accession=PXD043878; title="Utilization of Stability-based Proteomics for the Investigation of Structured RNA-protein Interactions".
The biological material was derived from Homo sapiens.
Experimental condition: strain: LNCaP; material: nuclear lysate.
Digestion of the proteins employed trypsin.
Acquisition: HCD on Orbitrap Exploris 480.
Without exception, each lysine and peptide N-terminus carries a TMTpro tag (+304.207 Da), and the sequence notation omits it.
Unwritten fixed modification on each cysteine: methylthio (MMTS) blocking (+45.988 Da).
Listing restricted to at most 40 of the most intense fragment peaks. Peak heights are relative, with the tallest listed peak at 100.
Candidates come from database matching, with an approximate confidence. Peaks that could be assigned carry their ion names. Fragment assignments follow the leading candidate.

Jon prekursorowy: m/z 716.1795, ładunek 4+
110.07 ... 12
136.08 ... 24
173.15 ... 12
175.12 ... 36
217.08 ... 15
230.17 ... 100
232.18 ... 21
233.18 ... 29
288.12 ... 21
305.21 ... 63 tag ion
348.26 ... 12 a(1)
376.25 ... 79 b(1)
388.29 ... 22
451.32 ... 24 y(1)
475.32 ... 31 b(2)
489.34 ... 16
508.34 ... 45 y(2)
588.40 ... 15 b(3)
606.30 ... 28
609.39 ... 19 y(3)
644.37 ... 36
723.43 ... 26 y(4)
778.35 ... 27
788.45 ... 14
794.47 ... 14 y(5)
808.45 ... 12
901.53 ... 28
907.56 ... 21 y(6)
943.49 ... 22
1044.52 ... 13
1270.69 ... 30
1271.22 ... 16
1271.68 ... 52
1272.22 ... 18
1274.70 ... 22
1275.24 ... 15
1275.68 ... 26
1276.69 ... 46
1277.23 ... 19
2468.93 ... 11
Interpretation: AVLEEKEKDLANTGK
Certainty: high
Elemental formula: C102[13C]28H221N23[15N]8O38; Calculated monoisotopic mass: 2860.7016 Da; Precursor mass error: -4.4 ppm; Matched intensity: 32%; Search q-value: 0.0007; From protein: Kinectin (KTN1, Q86UP2); Order not shown by the fragments: E4-D9